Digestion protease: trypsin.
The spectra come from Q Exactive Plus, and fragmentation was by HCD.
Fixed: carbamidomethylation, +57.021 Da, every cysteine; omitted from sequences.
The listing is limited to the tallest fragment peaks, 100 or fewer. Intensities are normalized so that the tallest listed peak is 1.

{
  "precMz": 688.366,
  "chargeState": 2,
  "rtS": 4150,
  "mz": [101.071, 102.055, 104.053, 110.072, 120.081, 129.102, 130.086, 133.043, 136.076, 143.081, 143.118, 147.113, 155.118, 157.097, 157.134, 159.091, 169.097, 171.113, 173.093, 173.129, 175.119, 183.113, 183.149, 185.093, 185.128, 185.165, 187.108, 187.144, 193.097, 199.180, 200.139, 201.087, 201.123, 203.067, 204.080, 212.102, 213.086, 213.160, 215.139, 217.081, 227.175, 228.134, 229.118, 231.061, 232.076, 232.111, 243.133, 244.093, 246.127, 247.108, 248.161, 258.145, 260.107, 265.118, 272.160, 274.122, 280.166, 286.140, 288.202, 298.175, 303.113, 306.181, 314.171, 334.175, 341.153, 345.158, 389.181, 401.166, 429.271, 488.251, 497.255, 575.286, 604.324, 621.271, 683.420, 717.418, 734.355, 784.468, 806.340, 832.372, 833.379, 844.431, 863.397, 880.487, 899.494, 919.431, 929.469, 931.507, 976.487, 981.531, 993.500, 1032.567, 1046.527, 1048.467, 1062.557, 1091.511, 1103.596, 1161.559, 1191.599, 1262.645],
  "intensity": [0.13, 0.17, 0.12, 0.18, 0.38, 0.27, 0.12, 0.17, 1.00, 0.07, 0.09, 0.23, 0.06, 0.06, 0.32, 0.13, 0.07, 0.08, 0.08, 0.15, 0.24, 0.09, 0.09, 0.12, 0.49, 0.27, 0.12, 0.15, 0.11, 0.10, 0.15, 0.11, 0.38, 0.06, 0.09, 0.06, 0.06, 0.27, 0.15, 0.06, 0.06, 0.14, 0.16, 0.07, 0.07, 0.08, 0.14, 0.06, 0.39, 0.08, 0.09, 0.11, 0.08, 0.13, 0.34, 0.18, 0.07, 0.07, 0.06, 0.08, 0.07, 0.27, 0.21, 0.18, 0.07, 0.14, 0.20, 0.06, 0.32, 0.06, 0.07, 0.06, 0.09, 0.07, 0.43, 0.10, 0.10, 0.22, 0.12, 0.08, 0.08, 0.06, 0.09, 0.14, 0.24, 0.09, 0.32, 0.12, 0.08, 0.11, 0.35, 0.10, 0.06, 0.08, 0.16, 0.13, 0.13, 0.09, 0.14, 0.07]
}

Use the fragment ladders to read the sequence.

The precursor is at m/z 688.366, its charge is 2+, and its neutral mass is 1374.717 Da.

y series from the C-terminal end, starting value H2O + H+ (19.018):
y1 175.119: +156.101 = R
y2 288.202: +113.083 = L/I
y? 683.420: +395.218 = a gap (residues unknown)
y? 784.468: +101.048 = T
y? 899.494: +115.026 = D
y? 1062.557: +163.063 = Y
y? 1191.599: +129.042 = E
y? 1262.645: +71.046 = A
Last y ion to whole peptide (MH+): 113.08 = L/I

The b series is read from the N-terminus and starts from a proton (1.007):
b2 185.128: +184.121 = maybe A + L/I; order not shown
b3 314.171: +129.043 = E

From these steps alone: LAEYDT<395.218>LR. L is written for L/I.

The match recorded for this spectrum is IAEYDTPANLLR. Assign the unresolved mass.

- PANL: calculated 395.217, observed 395.218
The peptide's calculated mass is 1374.714 Da.

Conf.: very strong
Matched peaks: 175.119 [y(1) +R] | 288.202 [y(2) +L] | 683.420 [y(6)] | 784.468 [y(7) +T] | 899.494 [y(8) +D] | 1062.557 [y(9) +Y] | 1191.599 [y(10) +E] | 1262.645 [y(11) +A] | 185.128 [b(2) +IA] | 314.171 [b(3) +E] | 157.134 [a(2)] | 102.055 [immonium E] | 136.076 [immonium Y]
Looks chimeric with: DGIDLELTEDEK (2+, m/z 688.82): 147.113 [y(1)] | 286.140 [b(3)] | 401.166 [b(4)] | 621.271 [y(5)] | 734.355 [y(6)] | 863.397 [y(7)] | 976.487 [y(8)] | 1091.511 [y(9)]